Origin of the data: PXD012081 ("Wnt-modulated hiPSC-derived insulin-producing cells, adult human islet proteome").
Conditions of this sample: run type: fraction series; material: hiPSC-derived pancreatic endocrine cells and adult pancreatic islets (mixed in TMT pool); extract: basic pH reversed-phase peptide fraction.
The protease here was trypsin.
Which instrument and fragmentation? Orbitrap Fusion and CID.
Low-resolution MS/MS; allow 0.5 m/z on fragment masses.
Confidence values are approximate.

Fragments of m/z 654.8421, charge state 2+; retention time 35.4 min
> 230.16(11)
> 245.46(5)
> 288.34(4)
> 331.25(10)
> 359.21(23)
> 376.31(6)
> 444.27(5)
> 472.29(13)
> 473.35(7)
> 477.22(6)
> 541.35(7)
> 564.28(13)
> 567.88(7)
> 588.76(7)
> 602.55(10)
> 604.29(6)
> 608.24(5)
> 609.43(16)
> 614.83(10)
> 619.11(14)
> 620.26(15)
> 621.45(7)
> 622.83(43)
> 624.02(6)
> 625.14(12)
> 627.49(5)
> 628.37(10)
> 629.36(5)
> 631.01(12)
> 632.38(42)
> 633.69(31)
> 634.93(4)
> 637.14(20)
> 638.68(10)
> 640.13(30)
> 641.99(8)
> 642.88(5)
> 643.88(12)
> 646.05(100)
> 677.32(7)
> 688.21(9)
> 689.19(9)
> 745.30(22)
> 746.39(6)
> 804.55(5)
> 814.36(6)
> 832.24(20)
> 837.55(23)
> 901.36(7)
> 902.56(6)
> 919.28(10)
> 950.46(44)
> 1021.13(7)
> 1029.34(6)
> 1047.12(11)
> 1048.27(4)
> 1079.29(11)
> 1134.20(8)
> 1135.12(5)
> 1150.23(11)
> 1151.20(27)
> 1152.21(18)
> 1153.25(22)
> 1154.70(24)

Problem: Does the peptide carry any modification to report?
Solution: Yes. The peptide carries the following: a TMT 6/10/11-plex tag on the N-terminus and carbamidomethylation on C3.

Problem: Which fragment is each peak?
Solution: 230.16 y4-H2O^2 | 331.25 a1 | 359.21 b1 | 444.27 a2 | 472.29 b2 | 477.22 y4 | 564.28 y5 | 604.29 a3 | 632.38 b3 | 646.05 precursor-H2O^2 | 677.32 y6 | 745.30 b4 | 746.39 b4 isotope | 814.36 b5-H2O | 901.36 b6-H2O | 950.46 y8

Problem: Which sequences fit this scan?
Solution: [TMT6plex]-ELC[Carbamidomethyl]LSSQSR
Confidence in the match: 0.99